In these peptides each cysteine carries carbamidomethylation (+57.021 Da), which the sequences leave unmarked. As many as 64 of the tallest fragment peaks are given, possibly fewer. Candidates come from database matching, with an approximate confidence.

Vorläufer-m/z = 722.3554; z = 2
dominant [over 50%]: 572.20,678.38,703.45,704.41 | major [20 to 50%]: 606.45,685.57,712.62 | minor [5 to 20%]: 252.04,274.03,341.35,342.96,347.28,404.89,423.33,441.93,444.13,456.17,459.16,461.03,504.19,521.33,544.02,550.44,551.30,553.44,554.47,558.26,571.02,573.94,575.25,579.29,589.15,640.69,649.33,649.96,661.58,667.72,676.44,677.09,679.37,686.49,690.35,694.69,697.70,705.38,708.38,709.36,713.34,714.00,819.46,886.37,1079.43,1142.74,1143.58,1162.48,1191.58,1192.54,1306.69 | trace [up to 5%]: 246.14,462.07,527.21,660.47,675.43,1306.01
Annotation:
558.26: y4
1079.43: y8
1192.54: y9
1306.69: y10
252.04: b2
886.37: b7
1162.48: b9
347.28: b3-H2O
606.45: b5-H2O
713.34: parent-H2O++
Top hit: HNLCVVYFEEK[+6.0201], 98%
Modified residues: a heavy SILAC label on K11; Molecular formula: C59[13C]6H96N16O19S; Cleavages seen: 5 of 10; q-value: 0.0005; Source protein: Protein O-mannosyl-transferase TMTC3 (Tmtc3, Q8BRH0); Precursor neutral mass: 1442.696 Da

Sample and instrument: Species of origin: Mus musculus. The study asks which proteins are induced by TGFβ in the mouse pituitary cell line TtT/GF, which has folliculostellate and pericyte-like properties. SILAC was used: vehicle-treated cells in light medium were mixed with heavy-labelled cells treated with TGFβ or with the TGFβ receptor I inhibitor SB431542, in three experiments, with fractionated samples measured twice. The sample: strain: TtT/GF; material: cultured cells; silac mix: vehicle (light) and SB431542 TGFβ receptor I inhibitor (heavy); fraction: fraction 7. Proteins were subjected to digestion with trypsin. Mass spectrometer used: LTQ Orbitrap. Fragment masses are of low resolution, good to about 0.5 m/z.